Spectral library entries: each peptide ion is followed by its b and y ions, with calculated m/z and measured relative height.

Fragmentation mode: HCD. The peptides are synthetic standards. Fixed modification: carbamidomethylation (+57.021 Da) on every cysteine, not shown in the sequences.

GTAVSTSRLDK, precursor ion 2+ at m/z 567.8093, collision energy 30
<pre>
147.1128 (9) "y1"
159.0764 (7) "b2"
230.1135 (18) "b3"
262.1397 (5) "y2"
329.1819 (8) "b4"
375.2238 (2) "y3"
403.7220 (7) "y7^2"
416.2140 (2) "b5"
453.2562 (21) "y8^2"
488.7747 (26) "y9^2"
531.3250 (2) "y4"
539.2986 (6) "y10^2"
618.3569 (9) "y5"
719.4046 (21) "y6"
760.3948 (3) "b8"
806.4366 (100) "y7"
873.4789 (4) "b9"
976.5422 (14) "y9"
988.5058 (10) "b10"
</pre>

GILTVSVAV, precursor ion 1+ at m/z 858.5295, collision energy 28
<pre>
171.1128 (34) "b2"
189.1234 (28) "y2"
284.1969 (47) "b3"
385.2445 (100) "b4"
474.2922 (16) "y5"
484.3130 (44) "b5"
571.3450 (53) "b6"
670.4134 (41) "b7"
741.4505 (31) "b8"
</pre>

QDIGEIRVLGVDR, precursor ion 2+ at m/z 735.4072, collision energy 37
<pre>
175.1190 (59) "y1"
244.0928 (17) "b2"
290.1459 (2) "y2"
357.1768 (2) "b3"
446.2358 (11) "y4"
456.2509 (2) "b8^2"
464.2903 (23) "y8^2"
543.2409 (2) "b5"
557.3224 (3) "y10^2"
559.3198 (11) "y5"
613.8644 (100) "y11^2"
658.3882 (12) "y6"
1024.5786 (8) "b9"
1295.6954 (22) "b12"
</pre>

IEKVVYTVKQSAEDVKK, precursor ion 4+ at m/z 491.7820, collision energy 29
<pre>
147.1128 (23) "y1"
187.6417 (35) "y3^2"
243.1339 (38) "b2"
245.1552 (14) "y4^2"
275.2078 (26) "y2"
285.1865 (7) "b5^2"
309.6765 (9) "y5^2"
344.8610 (4) "y9^3"
345.1951 (5) "y6^2"
366.7182 (7) "b6^2"
371.2289 (7) "b3"
374.2762 (32) "y3"
377.8838 (4) "y10^3"
388.7111 (3) "y7^2"
411.5663 (5) "y11^3"
417.2420 (5) "b7^2"
425.9151 (7) "b11^3"
449.5941 (3) "b12^3"
452.7404 (5) "y8^2"
465.9208 (11) "y12^3"
470.2973 (24) "b4"
489.3031 (47) "y4"
492.6083 (4) "b13^3"
498.9436 (4) "y13^3"
516.7878 (47) "y9^2"
530.9506 (3) "b14^3"
531.9664 (4) "y14^3"
566.3220 (36) "y10^2"
574.6647 (100) "y15^3"
594.8530 (5) "b10^2"
606.6718 (4) "b16^3"
616.8459 (76) "y11^2"
617.6789 (51) "y16^3"
618.3457 (80) "y5"
638.3690 (16) "b11^2"
673.8876 (9) "b12^2"
689.3828 (26) "y6"
698.3776 (62) "y12^2"
732.4291 (11) "b6"
738.4089 (4) "b13^2"
747.9117 (41) "y13^2"
776.4149 (22) "y7"
795.9223 (11) "b14^2"
797.4460 (38) "y14^2"
833.4767 (7) "b7"
904.4734 (16) "y8"
932.5452 (7) "b8"
1032.5684 (7) "y9"
</pre>

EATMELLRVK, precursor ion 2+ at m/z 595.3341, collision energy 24
<pre>
147.1128 (29) "y1"
201.0870 (23) "b2"
246.1812 (21) "y2"
302.1347 (31) "b3"
402.2823 (34) "y3"
433.1751 (3) "b4"
444.7704 (19) "y7^2"
472.7471 (11) "b8^2"
495.2943 (100) "y8^2"
515.3664 (37) "y4"
522.2813 (8) "b9^2"
530.8128 (41) "y9^2"
562.2177 (12) "b5"
628.4504 (58) "y5"
675.3018 (12) "b6"
757.4930 (69) "y6"
788.3859 (3) "b7"
888.5335 (39) "y7"
944.4870 (16) "b8"
989.5812 (36) "y8"
1043.5554 (21) "b9"
</pre>